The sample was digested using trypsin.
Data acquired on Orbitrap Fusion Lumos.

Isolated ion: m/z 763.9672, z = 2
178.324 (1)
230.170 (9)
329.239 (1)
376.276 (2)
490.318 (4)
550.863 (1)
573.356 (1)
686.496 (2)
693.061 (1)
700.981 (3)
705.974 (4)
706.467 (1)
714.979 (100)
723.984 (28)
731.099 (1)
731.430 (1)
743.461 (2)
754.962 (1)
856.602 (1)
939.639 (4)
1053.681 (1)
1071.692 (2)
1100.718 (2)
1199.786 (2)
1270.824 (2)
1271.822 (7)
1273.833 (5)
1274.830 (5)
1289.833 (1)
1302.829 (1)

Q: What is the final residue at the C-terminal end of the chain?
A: Lysine, K.

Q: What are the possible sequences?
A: [TMT6plex]-VK[TMT6plex]GLT[Phospho]NK[TMT6plex] 99%

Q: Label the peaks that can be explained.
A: 230.170 [intact tag], 329.239 [b1+], 376.276 [y1+], 490.318 [y2+], 550.863 [y6-H3PO4++], 573.356 [y3-H3PO4+], 686.496 [b2+], 714.979 [p-H3PO4++], 743.461 [y5-H3PO4+], 754.962 [p-H2O++], 856.602 [b4+], 939.639 [b5-H3PO4+], 1053.681 [b6-H3PO4+], 1100.718 [y6-H3PO4+]

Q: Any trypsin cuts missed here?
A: Yes, 1: after K2.